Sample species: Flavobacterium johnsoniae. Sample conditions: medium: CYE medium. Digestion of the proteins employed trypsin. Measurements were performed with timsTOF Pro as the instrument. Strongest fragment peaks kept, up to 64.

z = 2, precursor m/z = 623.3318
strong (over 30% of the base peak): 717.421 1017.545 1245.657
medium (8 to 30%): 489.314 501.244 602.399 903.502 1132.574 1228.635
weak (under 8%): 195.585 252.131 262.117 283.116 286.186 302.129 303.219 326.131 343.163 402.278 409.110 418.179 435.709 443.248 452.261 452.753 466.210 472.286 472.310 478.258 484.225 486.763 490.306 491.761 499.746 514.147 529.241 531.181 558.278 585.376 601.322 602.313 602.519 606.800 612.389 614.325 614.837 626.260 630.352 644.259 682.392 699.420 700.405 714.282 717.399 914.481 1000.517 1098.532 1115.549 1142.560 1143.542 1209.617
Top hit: LDNWDLSVKR 99%
Mods: none | Formula: C55H88N16O17 | Calculated mass: 1244.6513 Da | Precursor error: -1.8 ppm | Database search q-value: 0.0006 | Order not shown by the fragments: K9-R10
Fragment assignments: 286.186 is y2-NH3; 303.219 is y2; 326.131 is b3-NH3; 343.163 is b3; 402.278 is y3; 443.248 is y7-H2O²⁺; 452.261 is y7²⁺; 472.286 is y4-NH3; 489.314 is y4; 501.244 is a4; 529.241 is b4; 531.181 is internal-DNWD; 558.278 is y9-NH3²⁺; 585.376 is y5-NH3; 602.399 is y5; 614.325 is precursor-H2O²⁺; 626.260 is b5-H2O; 644.259 is b5; 699.420 is y6-H2O; 700.405 is y6-NH3; 717.421 is y6; 903.502 is y7; 1000.517 is y8-NH3; 1017.545 is y8; 1115.549 is y9-NH3; 1132.574 is y9; 1245.657 is precursor